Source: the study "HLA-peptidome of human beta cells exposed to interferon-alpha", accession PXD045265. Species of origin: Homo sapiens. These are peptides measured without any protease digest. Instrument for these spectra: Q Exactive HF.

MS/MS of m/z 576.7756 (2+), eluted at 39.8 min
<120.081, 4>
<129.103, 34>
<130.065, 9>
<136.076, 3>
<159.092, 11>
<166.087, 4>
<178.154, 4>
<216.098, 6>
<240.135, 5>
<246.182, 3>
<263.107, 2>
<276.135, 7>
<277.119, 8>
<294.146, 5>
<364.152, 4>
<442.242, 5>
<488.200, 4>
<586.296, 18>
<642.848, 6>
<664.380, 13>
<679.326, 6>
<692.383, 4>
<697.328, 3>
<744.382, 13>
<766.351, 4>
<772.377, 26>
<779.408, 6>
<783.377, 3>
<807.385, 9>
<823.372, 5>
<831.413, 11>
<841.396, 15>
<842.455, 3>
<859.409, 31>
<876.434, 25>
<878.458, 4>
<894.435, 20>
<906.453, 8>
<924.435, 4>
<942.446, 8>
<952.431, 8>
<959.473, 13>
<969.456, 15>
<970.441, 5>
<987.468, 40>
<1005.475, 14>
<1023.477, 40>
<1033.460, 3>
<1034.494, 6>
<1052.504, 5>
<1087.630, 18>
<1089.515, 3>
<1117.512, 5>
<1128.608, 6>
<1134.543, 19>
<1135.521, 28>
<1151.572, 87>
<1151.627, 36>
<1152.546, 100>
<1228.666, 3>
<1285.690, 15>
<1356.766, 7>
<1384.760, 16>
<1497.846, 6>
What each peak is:
166.09  y1
294.15  y2
586.30  b5
772.38  b6
859.41  b7
987.47  b8
276.14  y2-H2O
277.12  y2-NH3
364.15  y3-NH3
841.40  b7-H2O
969.46  b8-H2O
970.44  b8-NH3
744.38  a6
831.41  a7
959.47  a8
1152.55  p
120.08  F immonium
159.09  W immonium
Ranked matches: {"REKGDWSQF": "99%"}
Elemental formula: C51H73N15O16
Theoretical neutral mass: 1151.5360 Da
Error: +0.6 ppm
Explained intensity: 38%
Bonds covered: 4 of 8
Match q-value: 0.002
Source protein: Aspartyl/asparaginyl beta-hydroxylase (ASPH, Q12797)
Organism: Homo sapiens
Precursor neutral mass: 1151.537 Da
Residues whose order the peaks leave open: R1-D5
Another precursor seems to contribute: KEDDVRQYV [z=2] - b4 488.20, y5 664.38, y6 779.41, y7 894.44, y8 1023.48, b8 1034.49